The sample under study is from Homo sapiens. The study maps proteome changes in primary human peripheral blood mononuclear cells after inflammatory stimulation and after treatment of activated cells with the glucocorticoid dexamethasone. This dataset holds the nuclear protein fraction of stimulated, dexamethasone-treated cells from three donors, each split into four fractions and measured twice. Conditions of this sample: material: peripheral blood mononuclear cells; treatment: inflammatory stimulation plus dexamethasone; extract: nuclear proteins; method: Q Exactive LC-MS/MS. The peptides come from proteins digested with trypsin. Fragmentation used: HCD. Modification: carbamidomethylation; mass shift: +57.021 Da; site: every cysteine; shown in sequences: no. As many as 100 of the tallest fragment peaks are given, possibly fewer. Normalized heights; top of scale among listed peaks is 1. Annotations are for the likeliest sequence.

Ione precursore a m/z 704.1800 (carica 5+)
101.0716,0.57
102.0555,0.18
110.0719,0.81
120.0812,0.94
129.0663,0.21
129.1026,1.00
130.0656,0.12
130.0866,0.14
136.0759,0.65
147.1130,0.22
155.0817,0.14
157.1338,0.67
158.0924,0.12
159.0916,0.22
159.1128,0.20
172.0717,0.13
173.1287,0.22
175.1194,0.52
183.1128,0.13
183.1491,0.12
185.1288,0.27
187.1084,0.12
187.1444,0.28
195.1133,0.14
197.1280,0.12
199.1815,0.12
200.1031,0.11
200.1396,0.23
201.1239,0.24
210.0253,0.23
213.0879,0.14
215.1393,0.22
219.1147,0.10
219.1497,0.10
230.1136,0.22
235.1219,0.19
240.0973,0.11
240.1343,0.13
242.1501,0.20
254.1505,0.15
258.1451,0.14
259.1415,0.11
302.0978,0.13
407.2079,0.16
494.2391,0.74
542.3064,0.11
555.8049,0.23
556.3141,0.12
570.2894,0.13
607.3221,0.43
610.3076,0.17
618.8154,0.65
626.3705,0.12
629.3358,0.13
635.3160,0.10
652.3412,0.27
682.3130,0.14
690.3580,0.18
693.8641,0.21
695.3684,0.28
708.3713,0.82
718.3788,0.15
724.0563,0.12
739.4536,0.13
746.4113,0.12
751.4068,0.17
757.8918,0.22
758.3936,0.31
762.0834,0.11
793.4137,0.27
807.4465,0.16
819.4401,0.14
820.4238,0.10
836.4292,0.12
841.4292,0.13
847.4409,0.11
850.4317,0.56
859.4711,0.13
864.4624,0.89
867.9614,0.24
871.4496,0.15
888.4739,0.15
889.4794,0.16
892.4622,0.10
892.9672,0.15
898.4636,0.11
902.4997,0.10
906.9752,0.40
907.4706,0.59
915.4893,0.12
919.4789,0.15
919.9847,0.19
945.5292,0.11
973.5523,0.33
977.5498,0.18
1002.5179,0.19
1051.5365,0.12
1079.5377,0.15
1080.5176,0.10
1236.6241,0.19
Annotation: 120.0812 imm(F), 864.4624 y8, 708.3713 y6, 110.0719 imm(H), 494.2391 y4, 136.0759 imm(Y), 907.4706 b16^2 iso1, 101.0716 imm(Q), 850.4317 b15^2, 175.1194 y1, 607.3221 y5, 906.9752 b16^2, 973.5523 b9, 758.3936 b13^2 iso1, 187.1444 int TL-CO, 793.4137 b14^2, 201.1239 int VT, 555.8049 b10^2, 230.1136 int TQ, 173.1287 int VT-CO, 757.8918 b13^2, 215.1393 int TL, 693.8641 b12^2, 242.1501 int QL, 102.0555 imm(E), 690.3580 y6-H2O, 977.5498 y9, 407.2079 y3, 807.4465 y7, 254.1505 b5-H2O^2, 258.1451 int GVT, 183.1128 int VT-H2O, 739.4536 b7, 841.4292 b15-H2O^2, 240.1343 int GVT-H2O, 629.3358 b11^2, 724.0563 b19^3, 197.1280 int VP, 626.3705 b6, 158.0924 y1-NH3, 898.4636 b16-NH3^2, 259.1415 y2-NH3, 200.1031 int QA, 847.4409 y8-NH3, 902.4997 b8
Best candidate: RVPATTLYAHFEQANIKTQLQQLGVTLSMTR via the M+1 peak
How sure: 25%
Lower-ranked matches: RVPATTLYAHFEQANIKTQ[+0.9840]LQQLGVTLSMTR [25%]; RVPATTLYAHFEQANIKTQLQ[+0.9840]QLGVTLSMTR [25%]; RVPATTLYAHFEQANIKTQLQQ[+0.9840]LGVTLSMTR [15%]
Protein: Nucleoporin p54 (NUP54, Q7Z3B4)
Position in protein: 255-285
Taxon: Homo sapiens
Precursor neutral mass: 3515.864 Da (M+1 peak)